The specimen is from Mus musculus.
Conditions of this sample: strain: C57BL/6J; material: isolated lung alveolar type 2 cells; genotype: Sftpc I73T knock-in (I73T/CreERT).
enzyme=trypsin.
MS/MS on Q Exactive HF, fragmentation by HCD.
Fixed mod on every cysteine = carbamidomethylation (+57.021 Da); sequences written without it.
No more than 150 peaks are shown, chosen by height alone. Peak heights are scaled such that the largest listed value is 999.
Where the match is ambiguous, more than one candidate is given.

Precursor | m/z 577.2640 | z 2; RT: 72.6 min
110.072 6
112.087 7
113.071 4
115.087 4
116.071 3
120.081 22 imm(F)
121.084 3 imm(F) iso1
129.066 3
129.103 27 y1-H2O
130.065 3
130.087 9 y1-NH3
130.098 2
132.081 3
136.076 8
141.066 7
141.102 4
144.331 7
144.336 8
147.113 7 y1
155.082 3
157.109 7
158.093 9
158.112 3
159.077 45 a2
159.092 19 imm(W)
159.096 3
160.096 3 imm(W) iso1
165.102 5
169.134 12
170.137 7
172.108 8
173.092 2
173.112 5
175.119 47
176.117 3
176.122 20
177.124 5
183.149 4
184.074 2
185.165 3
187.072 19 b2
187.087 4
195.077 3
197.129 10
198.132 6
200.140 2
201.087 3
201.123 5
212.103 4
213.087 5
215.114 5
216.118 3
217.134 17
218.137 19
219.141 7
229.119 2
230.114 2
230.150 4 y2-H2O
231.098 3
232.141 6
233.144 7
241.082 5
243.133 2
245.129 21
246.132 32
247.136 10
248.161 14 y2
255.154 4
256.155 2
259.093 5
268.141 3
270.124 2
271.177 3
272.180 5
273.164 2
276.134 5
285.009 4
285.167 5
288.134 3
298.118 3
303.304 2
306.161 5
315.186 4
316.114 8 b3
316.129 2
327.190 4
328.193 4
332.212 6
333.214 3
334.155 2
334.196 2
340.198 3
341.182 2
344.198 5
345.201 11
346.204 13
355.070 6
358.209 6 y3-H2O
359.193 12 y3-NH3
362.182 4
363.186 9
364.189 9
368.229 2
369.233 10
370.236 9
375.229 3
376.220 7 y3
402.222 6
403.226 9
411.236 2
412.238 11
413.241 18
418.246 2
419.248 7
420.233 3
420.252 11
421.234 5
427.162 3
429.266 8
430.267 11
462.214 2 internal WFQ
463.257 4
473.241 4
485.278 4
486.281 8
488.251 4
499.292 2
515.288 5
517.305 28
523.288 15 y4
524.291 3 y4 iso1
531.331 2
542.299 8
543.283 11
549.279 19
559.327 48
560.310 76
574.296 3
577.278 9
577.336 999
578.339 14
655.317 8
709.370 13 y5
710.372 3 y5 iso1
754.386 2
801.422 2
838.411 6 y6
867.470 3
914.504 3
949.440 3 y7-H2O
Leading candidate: DAEEWFQTK [0.99]
PTMs: none; Elemental formula: C52H72N12O18; Monoisotopic mass: 1152.5088 Da; Precursor mass error: +4.1 ppm; Explained intensity: 11%; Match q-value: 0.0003; Measured neutral mass: 1152.513 Da; Residues whose order the peaks leave open: D1-A2